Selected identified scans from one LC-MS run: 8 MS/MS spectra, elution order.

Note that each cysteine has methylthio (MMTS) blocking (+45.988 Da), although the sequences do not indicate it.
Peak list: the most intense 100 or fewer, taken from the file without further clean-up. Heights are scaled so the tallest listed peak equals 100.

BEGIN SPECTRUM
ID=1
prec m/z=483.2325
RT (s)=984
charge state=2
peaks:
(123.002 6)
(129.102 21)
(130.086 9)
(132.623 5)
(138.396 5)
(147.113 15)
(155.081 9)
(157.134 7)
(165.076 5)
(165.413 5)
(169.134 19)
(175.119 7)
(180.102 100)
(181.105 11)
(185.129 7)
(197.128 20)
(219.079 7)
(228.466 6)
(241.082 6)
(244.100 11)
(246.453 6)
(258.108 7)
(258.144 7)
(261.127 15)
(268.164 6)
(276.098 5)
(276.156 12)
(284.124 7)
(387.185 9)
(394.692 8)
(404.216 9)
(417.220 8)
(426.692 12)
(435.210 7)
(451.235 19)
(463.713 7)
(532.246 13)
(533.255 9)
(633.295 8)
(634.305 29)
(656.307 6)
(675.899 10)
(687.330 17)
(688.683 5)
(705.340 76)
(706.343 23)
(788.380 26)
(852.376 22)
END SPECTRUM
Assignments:
y1 +K: 147.113
y2 +E: 276.156
y3 +Q: 404.216
y5 +TE: 634.305
y6 +A: 705.340
y7 +M(ox): 852.376
y7++: 426.692
b2 +LM(ox): 261.127
y1-H2O: 129.102
y1-NH3: 130.086
y2-H2O: 258.144
y3-NH3: 387.185
y6-H2O: 687.330
y7-CH4SO: 788.380
y7-CH4SO++: 394.692
b2-CH4SO: 197.128
b3-CH4SO: 268.164
precursor-CH4SO++: 451.235
y6 isotope: 706.343
Peptide call: LM(ox)ATEQEK (near certain)
Monoisotopic mass: 964.4535 Da
Protein: Uncharacterized protein (AXG93_3384s1030, A0A176WEW8)

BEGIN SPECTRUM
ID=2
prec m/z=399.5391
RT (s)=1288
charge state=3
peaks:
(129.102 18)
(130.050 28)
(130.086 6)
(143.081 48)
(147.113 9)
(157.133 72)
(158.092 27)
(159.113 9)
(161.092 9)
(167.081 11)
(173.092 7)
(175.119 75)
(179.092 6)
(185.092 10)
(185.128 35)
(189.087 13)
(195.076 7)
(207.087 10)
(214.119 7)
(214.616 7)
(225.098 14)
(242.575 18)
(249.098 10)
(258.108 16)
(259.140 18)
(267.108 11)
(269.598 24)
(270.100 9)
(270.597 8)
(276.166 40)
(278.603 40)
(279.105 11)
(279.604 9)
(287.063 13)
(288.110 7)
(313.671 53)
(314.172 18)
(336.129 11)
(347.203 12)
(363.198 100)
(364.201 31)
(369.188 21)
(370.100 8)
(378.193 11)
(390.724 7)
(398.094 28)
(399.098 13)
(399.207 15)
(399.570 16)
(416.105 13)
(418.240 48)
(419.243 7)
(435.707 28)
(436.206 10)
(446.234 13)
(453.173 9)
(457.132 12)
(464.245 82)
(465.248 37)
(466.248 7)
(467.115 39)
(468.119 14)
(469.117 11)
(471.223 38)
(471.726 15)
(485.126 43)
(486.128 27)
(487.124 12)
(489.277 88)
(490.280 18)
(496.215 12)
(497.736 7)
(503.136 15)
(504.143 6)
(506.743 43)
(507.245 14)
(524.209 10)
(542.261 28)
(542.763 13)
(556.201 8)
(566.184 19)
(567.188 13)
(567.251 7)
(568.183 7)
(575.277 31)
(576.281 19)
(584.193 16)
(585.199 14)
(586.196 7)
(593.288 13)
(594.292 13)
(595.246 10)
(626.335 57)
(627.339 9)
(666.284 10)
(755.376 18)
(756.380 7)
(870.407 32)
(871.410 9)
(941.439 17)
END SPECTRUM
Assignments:
y1 +R: 175.119
y2 +T: 276.166
y3 +A: 347.203
y4 +A: 418.240
y5 +A: 489.277
y6 +H: 626.335
y6++: 313.671
y7 +E: 755.376
y7++: 378.193
y8 +D: 870.407
y8++: 435.707
y9 +A: 941.439
y9++: 471.223
y10++ +A: 506.743
y11++ +A: 542.261
b2 +LA: 185.128
y1-NH3: 158.092
y2-NH3: 259.140
y7-H2O++: 369.188
y10-H2O++: 497.736
a2: 157.133
internal AA: 143.081
internal AT: 173.092
internal AAA: 214.119
internal EH-H2O: 249.098
internal AAD: 258.108
internal EH: 267.108
internal ADEH: 453.173
y6++ isotope: 314.172
y4 isotope: 419.243
y8++ isotope: 436.206
y9++ isotope: 471.726
y5 isotope: 490.280
y10++ isotope: 507.245
y11++ isotope: 542.763
y6 isotope: 627.339
y7 isotope: 756.380
y8 isotope: 871.410
Peptide call: LAAADEHAAATR (near certain)
Monoisotopic mass: 1195.5945 Da
Probable second peptide in the scan: ECHSVETSTR [z=3] - y3 363.198, b3 416.105, y4 464.245, b4 503.136, y5 593.288

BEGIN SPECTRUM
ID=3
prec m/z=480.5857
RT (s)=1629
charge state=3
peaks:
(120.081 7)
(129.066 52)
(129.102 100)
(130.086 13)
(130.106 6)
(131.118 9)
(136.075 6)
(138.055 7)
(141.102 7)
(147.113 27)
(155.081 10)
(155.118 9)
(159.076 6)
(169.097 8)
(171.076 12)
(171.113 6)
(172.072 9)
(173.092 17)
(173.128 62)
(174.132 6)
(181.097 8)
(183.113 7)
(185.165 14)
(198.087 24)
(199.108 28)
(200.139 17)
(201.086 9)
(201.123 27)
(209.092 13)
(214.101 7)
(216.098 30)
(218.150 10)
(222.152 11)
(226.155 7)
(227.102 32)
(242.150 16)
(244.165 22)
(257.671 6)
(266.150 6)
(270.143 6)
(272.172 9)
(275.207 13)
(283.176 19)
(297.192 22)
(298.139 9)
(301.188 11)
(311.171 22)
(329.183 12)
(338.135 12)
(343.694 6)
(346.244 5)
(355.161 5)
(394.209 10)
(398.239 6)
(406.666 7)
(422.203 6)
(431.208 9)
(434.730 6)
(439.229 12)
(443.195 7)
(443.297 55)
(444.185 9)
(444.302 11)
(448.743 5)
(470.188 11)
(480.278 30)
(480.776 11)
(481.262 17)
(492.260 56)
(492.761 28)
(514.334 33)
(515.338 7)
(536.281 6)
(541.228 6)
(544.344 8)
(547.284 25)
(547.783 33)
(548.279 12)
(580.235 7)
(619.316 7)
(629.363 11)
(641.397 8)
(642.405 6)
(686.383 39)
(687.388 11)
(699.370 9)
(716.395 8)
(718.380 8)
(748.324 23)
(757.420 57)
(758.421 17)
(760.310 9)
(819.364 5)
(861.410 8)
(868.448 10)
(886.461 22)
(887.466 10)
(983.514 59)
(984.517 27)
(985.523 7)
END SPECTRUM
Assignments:
y1 +K: 147.113
y2 +K: 275.207
y3 +A: 346.244
y4 +P: 443.297
y4++: 222.152
y5 +A: 514.334
y5++: 257.671
y6 +D: 629.363
y7 +G: 686.383
y7++: 343.694
y8 +A: 757.420
y9 +E: 886.461
y10 +P: 983.514
y10++: 492.260
b2 +GA: 129.066
b3 +S: 216.098
b4 +L: 329.183
y1-H2O: 129.102
y1-NH3: 130.086
y9-H2O: 868.448
y9-H2O++: 434.730
y11-H2O++: 547.284
b3-H2O: 198.087
b4-H2O: 311.171
b5-H2O: 439.229
b6-H2O: 536.281
a4: 301.188
internal AP-CO: 141.102
internal AS: 159.076
internal AP: 169.097
internal EA-CO: 173.092
internal SL-CO: 173.128
internal SL-H2O: 183.113
internal PE-CO: 199.108
internal AK: 200.139
internal EA: 201.086
internal SL: 201.123
internal PE-H2O: 209.092
internal PE: 227.102
internal LQ: 242.150
internal PAK: 297.192
internal PEA: 298.139
internal QPE: 355.161
internal PEAGD: 470.188
internal PEAGDA: 541.228
y1-H2O isotope: 130.106
internal SL-CO isotope: 174.132
y4 isotope: 444.302
y10++ isotope: 492.761
y5 isotope: 515.338
y11-H2O++ isotope: 547.783
y11-H2O++ 2nd isotope: 548.279
y7 isotope: 687.388
y8 isotope: 758.421
y9 isotope: 887.466
y10 isotope: 984.517
y10 2nd isotope: 985.523
Peptide call: GASLQPEAGDAPAKK (near certain)
Monoisotopic mass: 1438.7416 Da
Protein: COR domain-containing protein (Mp_1g27080, A0AAF6AUR5)

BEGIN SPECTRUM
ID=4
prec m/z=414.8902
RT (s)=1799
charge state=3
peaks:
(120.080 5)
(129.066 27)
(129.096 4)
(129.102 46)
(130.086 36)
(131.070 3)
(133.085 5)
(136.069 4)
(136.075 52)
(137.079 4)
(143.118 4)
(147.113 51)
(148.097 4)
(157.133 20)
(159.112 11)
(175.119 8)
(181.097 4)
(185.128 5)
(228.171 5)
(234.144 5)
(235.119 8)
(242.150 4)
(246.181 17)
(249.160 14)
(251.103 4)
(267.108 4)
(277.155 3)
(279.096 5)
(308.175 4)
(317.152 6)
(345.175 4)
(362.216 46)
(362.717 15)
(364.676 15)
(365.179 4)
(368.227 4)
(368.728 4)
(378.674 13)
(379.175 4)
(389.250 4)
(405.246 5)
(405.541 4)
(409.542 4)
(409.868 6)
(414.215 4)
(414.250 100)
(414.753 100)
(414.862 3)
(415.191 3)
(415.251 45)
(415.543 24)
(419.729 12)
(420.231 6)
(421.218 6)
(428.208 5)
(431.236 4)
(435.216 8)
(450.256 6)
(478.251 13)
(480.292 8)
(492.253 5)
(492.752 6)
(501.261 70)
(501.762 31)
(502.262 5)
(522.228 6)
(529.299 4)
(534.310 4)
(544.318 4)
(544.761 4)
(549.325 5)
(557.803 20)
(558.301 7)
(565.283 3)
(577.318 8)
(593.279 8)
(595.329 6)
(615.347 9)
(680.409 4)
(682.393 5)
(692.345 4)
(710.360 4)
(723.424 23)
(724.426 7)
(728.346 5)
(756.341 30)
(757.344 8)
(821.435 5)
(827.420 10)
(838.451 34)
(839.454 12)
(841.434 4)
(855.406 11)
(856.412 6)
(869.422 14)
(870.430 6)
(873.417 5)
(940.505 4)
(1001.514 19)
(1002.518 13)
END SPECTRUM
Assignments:
y1 +K: 147.113
y2 +V: 246.181
y4 +PH: 480.292
y6 +SR: 723.424
y6++: 362.216
y7 +D: 838.451
y7++: 419.729
y8 +Y: 1001.514
y8++: 501.261
y9++ +I: 557.803
b2 +GA: 129.066
b3 +I: 242.150
y1-H2O: 129.102
y1-NH3: 130.086
y2-H2O: 228.171
y8-H2O++: 492.253
y8-NH3++: 492.752
internal AI-CO: 157.133
internal AI: 185.128
internal PH: 235.119
internal IY-CO: 249.160
internal YD-CO: 251.103
internal IY: 277.155
internal YD: 279.096
internal SRPH: 478.251
internal YDSR: 522.228
Y immonium: 136.075
Y immonium isotope: 137.079
y6++ isotope: 362.717
y7++ isotope: 420.231
y8++ isotope: 501.762
y8++ 2nd isotope: 502.262
y9++ isotope: 558.301
y6 isotope: 724.426
y7 isotope: 839.454
y8 isotope: 1002.518
Peptide call: GAIYDSRPHVK (near certain)
Monoisotopic mass: 1241.6517 Da
Protein: glutathione transferase (AXG93_412s1020, A0A176VP93)

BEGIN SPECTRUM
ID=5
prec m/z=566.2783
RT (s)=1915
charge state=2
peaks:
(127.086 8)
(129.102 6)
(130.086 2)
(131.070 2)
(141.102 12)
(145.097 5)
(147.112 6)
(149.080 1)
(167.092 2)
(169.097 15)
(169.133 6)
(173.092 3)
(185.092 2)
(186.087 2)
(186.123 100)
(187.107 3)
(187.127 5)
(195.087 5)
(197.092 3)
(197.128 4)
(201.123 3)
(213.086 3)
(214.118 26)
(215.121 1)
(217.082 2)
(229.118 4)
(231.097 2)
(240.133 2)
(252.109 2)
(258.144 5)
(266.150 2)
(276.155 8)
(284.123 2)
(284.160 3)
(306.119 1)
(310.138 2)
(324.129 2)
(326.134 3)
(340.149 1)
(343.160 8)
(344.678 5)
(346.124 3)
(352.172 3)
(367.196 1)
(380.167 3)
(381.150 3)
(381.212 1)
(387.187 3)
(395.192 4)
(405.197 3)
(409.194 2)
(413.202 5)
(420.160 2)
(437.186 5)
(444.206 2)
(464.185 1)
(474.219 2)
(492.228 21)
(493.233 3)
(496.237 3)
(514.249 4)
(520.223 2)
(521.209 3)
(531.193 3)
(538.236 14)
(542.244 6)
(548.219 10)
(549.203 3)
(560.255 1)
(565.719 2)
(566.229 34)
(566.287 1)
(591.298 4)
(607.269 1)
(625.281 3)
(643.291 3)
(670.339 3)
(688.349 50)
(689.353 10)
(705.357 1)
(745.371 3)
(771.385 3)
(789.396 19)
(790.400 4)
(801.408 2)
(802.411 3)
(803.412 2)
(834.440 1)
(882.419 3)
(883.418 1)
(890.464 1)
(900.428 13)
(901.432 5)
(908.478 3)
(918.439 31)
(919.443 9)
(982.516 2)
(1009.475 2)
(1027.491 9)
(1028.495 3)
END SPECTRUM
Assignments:
y1 +K: 147.112
y2 +E: 276.155
y3 +E: 405.197
y4 +S: 492.228
y5 +V: 591.298
y6 +P: 688.349
y6++: 344.678
y7 +T: 789.396
y8 +E: 918.439
b2 +NV: 214.118
b3 +E: 343.160
b4 +T: 444.206
y1-H2O: 129.102
y1-NH3: 130.086
y2-H2O: 258.144
y3-H2O: 387.187
y4-H2O: 474.219
y6-H2O: 670.339
y7-H2O: 771.385
y8-H2O: 900.428
b2-NH3: 197.092
b3-NH3: 326.134
a2: 186.123
internal VS-H2O: 169.097
internal PV-CO: 169.133
internal VS: 187.107
internal PV: 197.128
internal VE-CO: 201.123
internal ET-H2O: 213.086
internal SE: 217.082
internal VE: 229.118
internal ET: 231.097
internal PVS-H2O: 266.150
internal PVS: 284.160
internal SEE: 346.124
internal PVSE: 413.202
internal PVSEE: 542.244
a2 isotope: 187.127
b2 isotope: 215.121
y4 isotope: 493.233
y6 isotope: 689.353
y7 isotope: 790.400
y8-H2O isotope: 901.432
y8 isotope: 919.443
Peptide call: NVETPVSEEK (near certain)
Monoisotopic mass: 1130.5455 Da
Protein: KRR-R motif-containing protein 1 (AXG93_4689s1300, A0A176WM02)

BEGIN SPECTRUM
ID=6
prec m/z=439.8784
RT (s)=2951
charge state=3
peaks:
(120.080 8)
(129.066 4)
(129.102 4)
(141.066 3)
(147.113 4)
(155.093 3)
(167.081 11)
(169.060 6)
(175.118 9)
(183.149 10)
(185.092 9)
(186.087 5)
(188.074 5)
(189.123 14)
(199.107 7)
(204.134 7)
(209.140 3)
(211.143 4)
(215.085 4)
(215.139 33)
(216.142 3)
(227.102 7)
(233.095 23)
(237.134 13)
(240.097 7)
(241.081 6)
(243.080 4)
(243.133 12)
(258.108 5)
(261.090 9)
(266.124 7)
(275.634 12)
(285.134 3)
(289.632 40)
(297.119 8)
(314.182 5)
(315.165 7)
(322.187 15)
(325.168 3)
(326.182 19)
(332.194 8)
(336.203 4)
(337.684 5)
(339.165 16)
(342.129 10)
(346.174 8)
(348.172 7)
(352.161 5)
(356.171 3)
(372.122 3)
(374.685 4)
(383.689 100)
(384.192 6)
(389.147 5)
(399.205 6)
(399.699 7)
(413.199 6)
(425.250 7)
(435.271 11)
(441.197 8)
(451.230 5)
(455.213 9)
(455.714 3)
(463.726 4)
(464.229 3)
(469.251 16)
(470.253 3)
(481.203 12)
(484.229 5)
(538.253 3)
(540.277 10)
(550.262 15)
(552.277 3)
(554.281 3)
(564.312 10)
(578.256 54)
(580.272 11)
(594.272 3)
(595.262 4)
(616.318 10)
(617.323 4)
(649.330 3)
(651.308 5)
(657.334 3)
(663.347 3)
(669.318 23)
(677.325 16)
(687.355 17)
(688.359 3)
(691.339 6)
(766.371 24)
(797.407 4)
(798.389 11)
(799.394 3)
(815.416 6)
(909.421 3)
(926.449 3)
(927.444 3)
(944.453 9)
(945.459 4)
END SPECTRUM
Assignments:
y1 +K: 147.113
y2 +G: 204.134
y3 +Q: 332.194
y4 +H: 469.251
y5 +F: 616.318
y6 +A: 687.355
y7 +Q: 815.416
y8 +E: 944.453
y9++ +M: 538.253
b2 +LE: 243.133
y1-H2O: 129.102
y3-H2O: 314.182
y3-NH3: 315.165
y7-NH3: 798.389
y7-NH3++: 399.699
y8-H2O: 926.449
y8-H2O++: 463.726
a2: 215.139
internal AFH: 356.171
internal MEQ: 389.147
internal QAFH: 484.229
F immonium: 120.080
a2 isotope: 216.142
y8-H2O++ isotope: 464.229
y4 isotope: 470.253
y5 isotope: 617.323
y6 isotope: 688.359
y7-NH3 isotope: 799.394
y8 isotope: 945.459
Peptide call: LEMEQAFHQGK (near certain)
Monoisotopic mass: 1316.6183 Da
Protein: NAD(P)H dehydrogenase (quinone) (AXG93_4085s1300, A0A176WHV2)

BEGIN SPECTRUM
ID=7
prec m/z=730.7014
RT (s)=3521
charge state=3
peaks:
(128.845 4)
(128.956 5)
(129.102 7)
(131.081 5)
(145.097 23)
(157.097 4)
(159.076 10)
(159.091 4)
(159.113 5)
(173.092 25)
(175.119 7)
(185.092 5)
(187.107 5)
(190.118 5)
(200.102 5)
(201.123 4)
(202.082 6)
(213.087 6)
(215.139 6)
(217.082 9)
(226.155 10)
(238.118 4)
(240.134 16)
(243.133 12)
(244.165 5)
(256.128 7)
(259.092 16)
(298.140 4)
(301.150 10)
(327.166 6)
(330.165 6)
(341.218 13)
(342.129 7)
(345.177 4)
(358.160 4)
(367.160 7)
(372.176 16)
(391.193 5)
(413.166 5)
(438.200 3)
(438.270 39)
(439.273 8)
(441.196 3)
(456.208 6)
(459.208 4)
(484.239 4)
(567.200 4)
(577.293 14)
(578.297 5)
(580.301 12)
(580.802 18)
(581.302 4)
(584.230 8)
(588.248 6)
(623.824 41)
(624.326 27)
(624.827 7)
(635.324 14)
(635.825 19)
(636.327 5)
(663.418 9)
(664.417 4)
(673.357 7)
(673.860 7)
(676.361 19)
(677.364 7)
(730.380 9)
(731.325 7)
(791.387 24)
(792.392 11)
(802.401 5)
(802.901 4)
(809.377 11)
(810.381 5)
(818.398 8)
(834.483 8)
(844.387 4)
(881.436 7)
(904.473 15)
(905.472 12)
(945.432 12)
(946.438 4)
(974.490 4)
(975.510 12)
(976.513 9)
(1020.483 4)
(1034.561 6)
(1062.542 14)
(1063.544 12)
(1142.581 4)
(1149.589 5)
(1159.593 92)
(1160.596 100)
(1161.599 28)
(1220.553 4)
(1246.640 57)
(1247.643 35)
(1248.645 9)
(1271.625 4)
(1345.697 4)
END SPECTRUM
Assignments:
y2 +PK: 244.165
y3 +P: 341.218
y4 +P: 438.270
y6 +PK: 663.418
y8 +GN: 834.483
y10 +EA: 1034.561
y11 +D: 1149.589
y12 +P: 1246.640
y12++: 623.824
y13 +V: 1345.697
y13++: 673.357
y15++ +EE: 802.401
b2 +AS: 159.076
b4 +VS: 345.177
y1-H2O: 129.102
y2-H2O: 226.155
b3-H2O: 240.134
b4-H2O: 327.166
b5-H2O: 456.208
a2: 131.081
internal SEI: 330.165
internal PDE: 342.129
internal EEV: 358.160
internal EIE: 372.176
internal PDEA: 413.166
internal EVPD: 441.196
internal SEIE: 459.208
internal PDEAGN: 584.230
y4 isotope: 439.273
y12++ isotope: 624.326
y12++ 2nd isotope: 624.827
y6 isotope: 664.417
y13++ isotope: 673.860
y15++ isotope: 802.901
y12 isotope: 1247.643
y12 2nd isotope: 1248.645
Peptide call: ASVSEIEEVPDEAGNPKPPPK (near certain)
Monoisotopic mass: 2189.0852 Da

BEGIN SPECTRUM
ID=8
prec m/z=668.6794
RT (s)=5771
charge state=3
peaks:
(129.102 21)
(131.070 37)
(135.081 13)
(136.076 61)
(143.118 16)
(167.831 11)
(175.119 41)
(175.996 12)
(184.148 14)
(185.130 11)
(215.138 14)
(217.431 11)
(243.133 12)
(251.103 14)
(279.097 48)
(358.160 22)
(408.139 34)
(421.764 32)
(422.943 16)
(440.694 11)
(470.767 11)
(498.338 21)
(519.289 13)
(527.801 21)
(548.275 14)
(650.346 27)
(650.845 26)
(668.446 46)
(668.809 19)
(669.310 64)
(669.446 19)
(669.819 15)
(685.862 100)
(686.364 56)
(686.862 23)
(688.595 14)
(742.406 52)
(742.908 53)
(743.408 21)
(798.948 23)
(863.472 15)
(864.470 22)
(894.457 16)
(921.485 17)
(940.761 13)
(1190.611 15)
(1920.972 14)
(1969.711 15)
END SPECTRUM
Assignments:
y1 +R: 175.119
y4 +PLL: 498.338
y7++ +STR: 421.764
y9++ +PD: 527.801
y11++ +NM: 650.346
y12++ +A: 685.862
y13++ +L: 742.406
y14++ +L: 798.948
y15++ +E: 863.472
b2 +YD: 279.097
b3 +E: 408.139
y8-NH3++: 470.767
y9-NH3++: 519.289
a2: 251.103
internal LA: 185.130
internal EL-CO: 215.138
internal EL: 243.133
internal DEL: 358.160
Y immonium: 136.076
y11++ isotope: 650.845
y12++ isotope: 686.364
y12++ 2nd isotope: 686.862
y13++ isotope: 742.908
y13++ 2nd isotope: 743.408
Peptide call: YDELLANMPDSTRPLLR (near certain)
Monoisotopic mass: 2003.0146 Da
Protein: TATA element modulatory factor 1 TATA binding domain-containing protein (AXG93_3017s1040, A0A176WHG9)

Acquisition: In terms of species, the sample is from Marchantia polymorpha. Enzyme used for proteolysis: trypsin. The measurements used Orbitrap Exploris 480 as the mass spectrometer and HCD for fragmentation.